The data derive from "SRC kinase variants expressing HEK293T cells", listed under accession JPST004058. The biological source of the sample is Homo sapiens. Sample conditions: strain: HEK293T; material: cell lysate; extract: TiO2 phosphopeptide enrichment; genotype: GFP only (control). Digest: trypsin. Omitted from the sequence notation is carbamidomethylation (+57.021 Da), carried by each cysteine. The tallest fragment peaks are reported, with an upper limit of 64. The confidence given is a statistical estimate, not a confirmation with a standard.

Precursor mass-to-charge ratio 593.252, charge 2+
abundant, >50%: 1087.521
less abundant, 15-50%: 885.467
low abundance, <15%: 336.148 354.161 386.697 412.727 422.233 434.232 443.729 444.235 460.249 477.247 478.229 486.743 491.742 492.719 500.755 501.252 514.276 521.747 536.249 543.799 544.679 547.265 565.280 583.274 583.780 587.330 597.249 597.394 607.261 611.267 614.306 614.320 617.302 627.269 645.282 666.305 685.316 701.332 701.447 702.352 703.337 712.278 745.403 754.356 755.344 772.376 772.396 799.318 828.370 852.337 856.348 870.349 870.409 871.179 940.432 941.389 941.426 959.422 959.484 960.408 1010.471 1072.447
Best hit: SDIASHFS(ph)NK
Conf.: 98%
Mods: phosphorylation on S8; Monoisotopic mass: 1184.4863 Da; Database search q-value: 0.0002; Protein match: Activity-dependent neuroprotector homeobox protein (ADNP, Q9H2P0); Residues: 798-807; Neutral mass: 1184.489 Da; Order taken from the database: S1-I3, F7-K10
Fragment annotation:
- 712.278: y5
- 799.318: y6
- 870.349: y7
- 611.267: b6
- 477.247: y4-H3PO4
- 614.306: y5-H3PO4
- 701.332: y6-H3PO4
- 772.376: y7-H3PO4
- 852.337: y7-H2O
- 386.697: y7-H3PO4++
- 885.467: y8-H3PO4
- 500.755: y9-H3PO4++
- 941.426: b9-H3PO4
- 501.252: y9-H3PO4++ isotope